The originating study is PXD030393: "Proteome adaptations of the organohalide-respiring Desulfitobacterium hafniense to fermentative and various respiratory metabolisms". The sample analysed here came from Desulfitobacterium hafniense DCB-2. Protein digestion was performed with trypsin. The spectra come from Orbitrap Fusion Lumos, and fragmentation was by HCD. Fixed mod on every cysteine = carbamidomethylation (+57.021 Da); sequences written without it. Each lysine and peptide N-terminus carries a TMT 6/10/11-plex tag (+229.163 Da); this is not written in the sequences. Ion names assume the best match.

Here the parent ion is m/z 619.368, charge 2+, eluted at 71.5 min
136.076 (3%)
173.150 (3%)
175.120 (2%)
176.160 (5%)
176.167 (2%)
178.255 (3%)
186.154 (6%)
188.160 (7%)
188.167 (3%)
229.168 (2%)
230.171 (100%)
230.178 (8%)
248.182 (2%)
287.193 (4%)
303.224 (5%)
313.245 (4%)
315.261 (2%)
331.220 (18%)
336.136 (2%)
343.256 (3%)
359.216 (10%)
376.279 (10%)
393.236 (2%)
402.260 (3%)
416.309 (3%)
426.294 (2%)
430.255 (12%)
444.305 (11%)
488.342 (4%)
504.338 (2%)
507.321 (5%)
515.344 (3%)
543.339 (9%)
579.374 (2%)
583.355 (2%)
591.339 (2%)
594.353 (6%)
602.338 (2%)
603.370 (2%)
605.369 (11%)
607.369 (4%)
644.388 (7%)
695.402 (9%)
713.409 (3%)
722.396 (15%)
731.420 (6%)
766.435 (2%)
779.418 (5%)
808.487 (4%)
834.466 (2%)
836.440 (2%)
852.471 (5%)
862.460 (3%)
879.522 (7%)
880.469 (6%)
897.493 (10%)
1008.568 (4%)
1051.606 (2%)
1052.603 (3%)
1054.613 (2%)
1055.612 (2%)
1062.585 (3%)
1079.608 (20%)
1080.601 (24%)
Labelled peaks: y1 +K 376.279, y2 +M 507.321, y3 +S 594.353, y4 +T 695.402, y5 +L 808.487, y6 +A 879.522, b1 +E 359.216, b2 +A 430.255, b3 +L 543.339, b4 +T 644.388, b5 +S 731.420, b6 +M 862.460, b5-H2O 713.409, a1 331.220, a2 402.260, a3 515.344, a6 834.466, intact tag 230.171
ID: EALTSMK
Reliability: 99%
Next best: none
Chemical formula: C48[13C]8H98N10[15N]2O16S
Theoretical neutral mass: 1236.7154 Da
Share of listed intensity explained: 50%
Bonds covered: 6 of 6
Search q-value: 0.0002
Organism: Desulfitobacterium hafniense